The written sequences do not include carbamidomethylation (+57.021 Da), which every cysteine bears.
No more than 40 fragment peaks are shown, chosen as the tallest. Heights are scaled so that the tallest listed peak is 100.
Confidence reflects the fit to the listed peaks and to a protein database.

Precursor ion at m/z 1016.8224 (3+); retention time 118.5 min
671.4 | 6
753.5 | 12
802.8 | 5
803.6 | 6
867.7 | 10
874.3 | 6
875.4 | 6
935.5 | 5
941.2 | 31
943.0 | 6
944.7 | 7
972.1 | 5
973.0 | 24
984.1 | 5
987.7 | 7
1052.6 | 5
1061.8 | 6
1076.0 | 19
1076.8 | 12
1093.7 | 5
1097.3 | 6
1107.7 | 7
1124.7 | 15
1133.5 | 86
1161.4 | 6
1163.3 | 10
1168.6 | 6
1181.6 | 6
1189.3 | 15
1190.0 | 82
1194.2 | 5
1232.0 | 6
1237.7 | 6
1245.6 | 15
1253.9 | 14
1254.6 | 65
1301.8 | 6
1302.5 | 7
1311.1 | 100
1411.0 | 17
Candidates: {"DISILELNNGVFEVRSTNGDTHLGGEDF": "strong, 90%"}
Mods: none | Chemical formula: C131H202N36O48 | Theoretical neutral mass: 3047.4472 Da | Error: -0.6 ppm | Share of listed intensity explained: 61% | Cleavages seen: 10 of 27 | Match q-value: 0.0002 | Precursor neutral mass: 3047.445 Da
Fragment matches:
b6	671.4
y14 2+	753.5
y15 2+	802.8
y16 2+	867.7
y17 2+	941.2
b17 2+	944.7
b10-NH3	1052.6
y20 2+	1076.0
y21 2+	1133.5
y11	1161.4
b11	1168.6
y22 2+	1190.0
y23 2+ or b23-H2O 2+	1253.9
y24 2+	1311.1
y26 2+	1411.0

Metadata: Species of origin: Schizosaccharomyces pombe OY26. Sample details: strain: oy26; material: whole cell lysate; extract: in-gel digest with AspN. Digestion enzyme: Asp-N. Fragmentation was carried out by CID, with LTQ Orbitrap Elite as the instrument. The fragment scans are low resolution (about ±0.5 m/z).